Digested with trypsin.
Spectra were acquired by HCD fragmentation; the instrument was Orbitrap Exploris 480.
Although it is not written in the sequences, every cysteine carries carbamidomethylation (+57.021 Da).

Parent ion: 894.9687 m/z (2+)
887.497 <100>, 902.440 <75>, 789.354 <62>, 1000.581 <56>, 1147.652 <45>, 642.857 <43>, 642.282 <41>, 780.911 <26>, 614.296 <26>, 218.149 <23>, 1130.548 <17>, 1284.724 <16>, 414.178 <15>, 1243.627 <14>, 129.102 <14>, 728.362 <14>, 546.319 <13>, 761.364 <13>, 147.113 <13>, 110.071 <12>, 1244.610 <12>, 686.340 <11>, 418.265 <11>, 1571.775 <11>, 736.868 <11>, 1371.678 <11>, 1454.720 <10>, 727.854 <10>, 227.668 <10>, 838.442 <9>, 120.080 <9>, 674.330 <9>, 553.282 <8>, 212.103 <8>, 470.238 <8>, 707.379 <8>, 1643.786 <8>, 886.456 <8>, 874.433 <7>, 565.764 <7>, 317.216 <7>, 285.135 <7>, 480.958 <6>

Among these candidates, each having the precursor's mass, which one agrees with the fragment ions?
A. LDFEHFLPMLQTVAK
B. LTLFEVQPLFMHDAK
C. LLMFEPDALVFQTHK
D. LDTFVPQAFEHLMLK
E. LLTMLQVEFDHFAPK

Option A.

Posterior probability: 0.99
Peak annotations: imm(H) = 110.071, imm(F) = 120.080, y(1)-H2O = 129.102, y(1) = 147.113, y(2) = 218.149, int. HF = 285.135, y(3) = 317.216, int. FEH = 414.178, y(4) = 418.265, y(5) = 546.319, b(9)^2 = 565.764, a(5) = 614.296, b(5) = 642.282, y(11)^2 = 642.857, b(11)^2 = 686.340, y(12)^2 = 707.379, b(12)-H2O^2 = 727.854, b(12)-NH3^2 = 728.362, b(12)^2 = 736.868, a(6) = 761.364, y(13)^2 = 780.911, b(6) = 789.354, y(14)^2 = 838.442, parent-NH3^2 = 886.456, y(8) = 887.497, b(7) = 902.440, y(9) = 1000.581, b(9) = 1130.548, y(10) = 1147.652, b(10) = 1243.627, y(11) = 1284.724, b(11) = 1371.678, b(12)-H2O = 1454.720, b(13) = 1571.775